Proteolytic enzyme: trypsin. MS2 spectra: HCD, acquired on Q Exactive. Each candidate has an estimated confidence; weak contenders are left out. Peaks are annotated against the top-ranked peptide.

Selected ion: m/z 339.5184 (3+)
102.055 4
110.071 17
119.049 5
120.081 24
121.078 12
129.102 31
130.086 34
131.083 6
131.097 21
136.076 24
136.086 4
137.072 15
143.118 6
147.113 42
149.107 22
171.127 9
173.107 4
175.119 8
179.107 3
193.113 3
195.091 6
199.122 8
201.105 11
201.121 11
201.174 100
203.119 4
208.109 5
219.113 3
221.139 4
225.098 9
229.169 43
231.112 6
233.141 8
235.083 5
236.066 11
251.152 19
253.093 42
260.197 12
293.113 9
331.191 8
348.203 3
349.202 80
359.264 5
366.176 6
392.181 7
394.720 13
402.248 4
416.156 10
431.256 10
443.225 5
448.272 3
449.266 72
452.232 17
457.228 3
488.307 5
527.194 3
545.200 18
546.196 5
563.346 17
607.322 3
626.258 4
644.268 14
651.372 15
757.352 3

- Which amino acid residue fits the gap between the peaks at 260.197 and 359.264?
  Observed difference: 99.067. Matching residue: valine (V). Residue mass: 99.068.

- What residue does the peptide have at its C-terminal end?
  K, lysine.

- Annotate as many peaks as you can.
  147.113 = y_1; 260.197 = y_2; 359.264 = y_3; 488.307 = y_4; 651.372 = y_5; 394.720 = y_6++; 452.232 = y_7++; 366.176 = b_3; 757.352 = b_6; 129.102 = y_1-H2O; 130.086 = y_1-NH3; 443.225 = y_7-H2O++; 201.121 = a_2; 392.181 = int. YEV; 416.156 = int. DHY; 545.200 = int. DHYE; 102.055 = immonium E; 110.071 = immonium H; 136.076 = immonium Y

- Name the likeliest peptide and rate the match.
  LDHYEVLK
P(correct): 99%
Alternatives: n/a

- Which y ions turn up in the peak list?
  y1, y2, y3, y4, y5, y6 and y7.

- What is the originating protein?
  Large ribosomal subunit protein uL23 N-terminal domain-containing protein (LOC112290056, A9S3T5), residues 71 to 78 (not unique: other genes encoding it, 3).

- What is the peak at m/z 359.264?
  That peak, m/z 359.264, is y_3: the last 3 residues (VLK), charge 1+.